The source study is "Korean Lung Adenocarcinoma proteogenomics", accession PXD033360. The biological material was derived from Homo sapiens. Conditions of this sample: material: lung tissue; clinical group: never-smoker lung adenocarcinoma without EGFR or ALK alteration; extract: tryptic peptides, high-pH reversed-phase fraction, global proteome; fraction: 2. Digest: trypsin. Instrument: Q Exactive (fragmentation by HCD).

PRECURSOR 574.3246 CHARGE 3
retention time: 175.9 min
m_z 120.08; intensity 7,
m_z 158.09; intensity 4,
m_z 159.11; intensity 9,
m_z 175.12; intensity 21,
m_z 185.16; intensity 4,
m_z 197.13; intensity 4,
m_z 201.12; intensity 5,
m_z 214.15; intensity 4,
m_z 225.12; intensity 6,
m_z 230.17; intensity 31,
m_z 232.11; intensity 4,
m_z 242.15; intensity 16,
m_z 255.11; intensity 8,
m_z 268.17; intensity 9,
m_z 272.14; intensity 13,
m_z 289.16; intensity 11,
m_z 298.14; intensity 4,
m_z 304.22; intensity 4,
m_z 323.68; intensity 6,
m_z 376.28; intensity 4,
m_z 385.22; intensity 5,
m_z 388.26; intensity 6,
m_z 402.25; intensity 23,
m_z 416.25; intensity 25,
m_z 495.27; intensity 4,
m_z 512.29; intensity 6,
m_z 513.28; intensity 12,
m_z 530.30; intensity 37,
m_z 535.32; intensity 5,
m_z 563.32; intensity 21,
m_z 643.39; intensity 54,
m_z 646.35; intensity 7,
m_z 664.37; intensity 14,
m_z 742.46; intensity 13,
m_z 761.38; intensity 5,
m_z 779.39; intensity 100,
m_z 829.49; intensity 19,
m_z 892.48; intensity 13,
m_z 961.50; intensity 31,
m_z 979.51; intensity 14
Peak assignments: 175.12 y1 +R | 289.16 y2 +N | 402.25 y3 +L | 530.30 y4 +Q | 643.39 y5 +L | 742.46 y6 +V | 829.49 y7 +S | 416.25 b1 +(+229.16)-W | 563.32 b2 +F | 664.37 b3 +T | 779.39 b4 +D | 892.48 b5 +L | 979.51 b6 +S | 158.09 y1-NH3 | 272.14 y2-NH3 | 385.22 y3-NH3 | 512.29 y4-H2O | 513.28 y4-NH3 | 646.35 b3-H2O | 761.38 b4-H2O | 961.50 b6-H2O | 388.26 a1 | 535.32 a2 | 201.12 internal-LS | 214.15 internal-LQ-CO | 242.15 internal-LQ | 120.08 immonium F | 230.17 cleaved tag
Likeliest peptide: (+229.16)-WFTDLSVLQLNR (0.99)
Formula: C77[13C]4H126N19[15N]O21 | Matched intensity: 89% | Bond coverage: 11 of 11 | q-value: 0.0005 | Source protein: Dedicator of cytokinesis protein 7 (DOCK7, Q96N67) | Residues: 1347-1358 | Organism: Homo sapiens